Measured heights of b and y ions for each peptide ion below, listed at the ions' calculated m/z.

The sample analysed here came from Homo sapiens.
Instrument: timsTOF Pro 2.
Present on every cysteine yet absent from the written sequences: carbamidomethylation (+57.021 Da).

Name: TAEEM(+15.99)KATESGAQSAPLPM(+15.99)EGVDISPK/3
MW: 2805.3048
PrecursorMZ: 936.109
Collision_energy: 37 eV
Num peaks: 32
302.135 37 b(3)+
331.198 34 y(3)+
544.768 40 y(10)++
559.309 38 y(5)+
601.310 47 y(11)++
611.766 38 b(12)++
649.837 100 y(12)++
675.796 22 b(13)++
685.355 42 y(13)++
706.308 27 b(6)+
715.398 2 y(7)+
719.312 49 b(14)++
728.871 44 y(14)++
754.830 86 b(15)++
777.345 5 b(7)+
792.901 33 y(15)++
803.357 25 b(16)++
844.441 26 y(8)+
859.899 28 b(17)++
878.392 31 b(8)+
900.446 56 y(18)++
991.477 34 y(9)+
1007.435 6 b(9)+
1015.491 30 y(20)++
1088.529 27 y(10)+
1094.467 21 b(10)+
1124.509 28 b(22)++
1151.489 21 b(11)+
1238.565 19 b(24)++
1298.666 46 y(12)+
1369.703 19 y(13)+
1508.653 19 b(15)+

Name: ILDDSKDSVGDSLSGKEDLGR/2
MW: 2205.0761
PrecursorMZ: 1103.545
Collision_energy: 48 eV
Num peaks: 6
345.224 100 y(3)+
589.294 62 y(5)+
774.410 16 y(7)+
787.383 94 b(7)+
861.442 35 y(8)+
1176.585 60 y(11)+

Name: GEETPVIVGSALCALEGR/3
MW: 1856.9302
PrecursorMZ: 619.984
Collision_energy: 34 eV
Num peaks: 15
353.171 100 y(6)++
361.183 64 y(3)+
417.162 58 b(4)+
474.267 84 y(4)+
545.304 47 y(5)+
613.283 53 b(6)+
705.335 46 y(6)+
726.367 56 b(7)+
818.419 28 y(7)+
836.440 29 y(16)++
976.488 36 y(9)+
1033.510 70 y(10)+
1040.526 81 b(11)+
1132.578 34 y(11)+
1245.662 44 y(12)+

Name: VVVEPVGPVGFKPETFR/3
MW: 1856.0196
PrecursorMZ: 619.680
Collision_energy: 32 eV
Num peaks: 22
298.213 43 b(3)+
427.255 13 b(4)+
491.261 48 y(8)++
552.278 25 y(4)+
589.322 38 y(10)++
617.833 100 y(11)++
649.330 32 y(5)+
667.367 31 y(12)++
680.398 30 b(7)+
715.893 44 y(13)++
777.425 23 y(6)+
777.451 25 b(8)+
780.414 56 y(14)++
829.949 47 y(15)++
876.519 18 b(9)+
879.483 43 y(16)++
924.494 20 y(7)+
981.515 37 y(8)+
1080.584 19 y(9)+
1080.609 35 b(11)+
1177.636 3 y(10)+
1234.658 15 y(11)+

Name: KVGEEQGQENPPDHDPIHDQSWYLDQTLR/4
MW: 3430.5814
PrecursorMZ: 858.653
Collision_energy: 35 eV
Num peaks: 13
389.251 34 y(3)+
493.233 100 b(9)++
517.309 36 y(4)+
550.254 83 b(10)++
632.336 82 y(5)+
745.420 77 y(6)+
830.864 67 b(15)++
908.484 67 y(7)+
985.458 38 b(9)+
1012.485 86 y(16)++
1094.563 68 y(8)+
1099.501 52 b(10)+
1118.525 35 y(18)++

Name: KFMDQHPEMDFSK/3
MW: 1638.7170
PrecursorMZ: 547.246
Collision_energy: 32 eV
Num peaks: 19
234.145 49 y(2)+
381.213 83 y(3)+
427.192 74 y(7)++
496.240 42 y(4)+
507.229 50 b(8)++
522.238 36 b(4)+
559.750 51 y(9)++
617.264 93 y(10)++
627.281 55 y(5)+
630.263 100 b(10)++
650.297 51 b(5)+
682.784 74 y(11)++
747.313 72 b(12)++
756.318 67 y(12)++
756.323 38 y(6)+
787.356 56 b(6)+
853.376 63 y(7)+
990.435 33 y(8)+
1259.518 51 b(10)+